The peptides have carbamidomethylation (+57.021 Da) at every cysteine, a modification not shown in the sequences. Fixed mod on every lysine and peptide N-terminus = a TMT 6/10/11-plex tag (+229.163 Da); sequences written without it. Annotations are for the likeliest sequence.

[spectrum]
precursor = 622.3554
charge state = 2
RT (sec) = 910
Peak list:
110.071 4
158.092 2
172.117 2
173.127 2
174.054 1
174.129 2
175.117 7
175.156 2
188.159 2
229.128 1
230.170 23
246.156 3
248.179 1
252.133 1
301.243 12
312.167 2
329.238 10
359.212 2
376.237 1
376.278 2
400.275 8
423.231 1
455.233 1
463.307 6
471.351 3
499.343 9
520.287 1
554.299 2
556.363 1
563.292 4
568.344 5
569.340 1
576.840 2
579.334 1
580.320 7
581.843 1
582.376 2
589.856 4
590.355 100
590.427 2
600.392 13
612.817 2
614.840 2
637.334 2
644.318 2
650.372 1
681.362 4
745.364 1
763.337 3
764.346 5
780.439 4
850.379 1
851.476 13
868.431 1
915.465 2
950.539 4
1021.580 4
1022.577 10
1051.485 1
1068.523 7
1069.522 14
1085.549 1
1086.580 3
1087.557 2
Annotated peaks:
158.092  y1-NH3
175.117  y1
229.128  y2-NH3
230.170  cleaved tag
246.156  y2
252.133  internal PPG
301.243  a1
329.238  b1
400.275  b2
471.351  a3
499.343  b3
580.320  y6-CH4SO
582.376  b4-H2O
590.355  prec-CH4SO++
600.392  b4
644.318  y6
681.362  y7-CH4SO
745.364  y7
780.439  y8-CH4SO
851.476  y9-CH4SO
915.465  y9
ID: VAVTPPGM(+15.99)AR
Estimated confidence: 0.99
Modifications: oxidation on M8
Monoisotopic mass: 1242.6957 Da
Matched intensity: 66%
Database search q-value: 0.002
Protein's organism: Gallus gallus
Measured neutral mass: 1242.696 Da

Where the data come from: Material from Gallus gallus was analysed. Sample conditions: strain: specific-pathogen-free chicken; material: bursa of Fabricius; fraction: 5. The digest was prepared with trypsin. Acquired on Q Exactive Plus with HCD.